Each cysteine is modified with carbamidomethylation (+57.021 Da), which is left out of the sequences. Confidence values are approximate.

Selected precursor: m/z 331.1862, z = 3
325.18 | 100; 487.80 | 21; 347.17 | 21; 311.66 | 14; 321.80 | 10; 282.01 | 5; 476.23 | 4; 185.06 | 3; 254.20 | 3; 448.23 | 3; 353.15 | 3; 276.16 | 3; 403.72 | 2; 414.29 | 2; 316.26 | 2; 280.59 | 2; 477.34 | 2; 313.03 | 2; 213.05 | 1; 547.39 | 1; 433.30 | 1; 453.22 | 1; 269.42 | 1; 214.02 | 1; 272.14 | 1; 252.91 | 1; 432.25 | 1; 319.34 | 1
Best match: QGLAAHAAPR, probability 99%
Share of listed intensity explained: 22%
Cleavages seen: 5 of 9
From protein: Acetyl-coenzyme A synthetase (acsA, P39062)
Residues: 525-534
Neutral mass: 990.537 Da
Order taken from the database: Q1-G2, A7-R10
What each peak is:
414.29,y4
276.16,y5++
311.66,y6++
347.17,y7++
403.72,y8++
254.20,y2-H2O
353.15,b4-NH3

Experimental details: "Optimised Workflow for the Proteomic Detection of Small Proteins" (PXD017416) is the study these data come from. Organism of origin: Bacillus subtilis subsp. subtilis str. 168. Conditions of this sample: strain: 168 trp+; material: cells; extract: trypsin digest; method: LTQ Orbitrap Elite, CID. enzyme=trypsin. Fragmentation mode: CID. Fragment m/z values are accurate only to about 0.5.